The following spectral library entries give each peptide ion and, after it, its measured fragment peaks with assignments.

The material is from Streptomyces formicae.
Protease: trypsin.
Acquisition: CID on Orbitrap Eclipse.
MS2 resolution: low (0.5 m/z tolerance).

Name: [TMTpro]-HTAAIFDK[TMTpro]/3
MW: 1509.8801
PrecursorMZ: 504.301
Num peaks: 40
263.15 59
281.03 52
282.00 66
307.67 123 b(3)^2
343.18 749 b(4)^2
343.71 145
357.19 122 y(3)^2
385.71 393
386.24 77
388.30 53
390.70 68 b(5)-18^2
399.72 999 b(5)^2
400.25 151
413.63 70 y(4)^2
451.32 319 y(1)
459.28 92
469.00 116
469.57 524
473.26 543 b(6)^2
473.79 103
476.27 58
483.66 50
486.39 73
487.25 58
490.30 58
495.50 407
498.38 161 precursor-18^3
530.80 310 b(7)^2
531.27 123
566.33 597 y(2)
567.29 110 y(2) 13C
614.43 48 b(3)
619.37 81
620.03 103
685.41 102 b(4)
695.41 55 y(3)-18
713.42 726 y(3)
714.40 142 y(3) 13C
798.44 62 b(5)
826.51 79 y(4)
How sure: 99%

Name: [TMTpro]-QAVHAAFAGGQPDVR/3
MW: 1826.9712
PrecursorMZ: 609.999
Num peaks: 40
274.18 39 y(2)
355.01 58
370.72 43
371.19 27
406.21 48
406.75 50
441.77 73
442.26 47
451.32 36
486.31 25
515.28 51 b(7)^2
515.85 47
550.80 76 b(8)^2
551.34 63
557.69 63
559.84 24
564.37 36
575.40 77 a(3)
579.39 55 b(9)^2
579.78 35
580.43 48
583.14 63
584.08 999
589.84 28
592.45 51
598.56 34
599.06 23
601.31 143
603.37 33 b(3)
672.19 66
728.38 56 y(7)
778.28 75
778.87 40
788.84 26
799.35 27 y(8)
800.36 30
836.90 25
946.52 28 y(9)
947.49 27
1018.44 24
How sure: 99%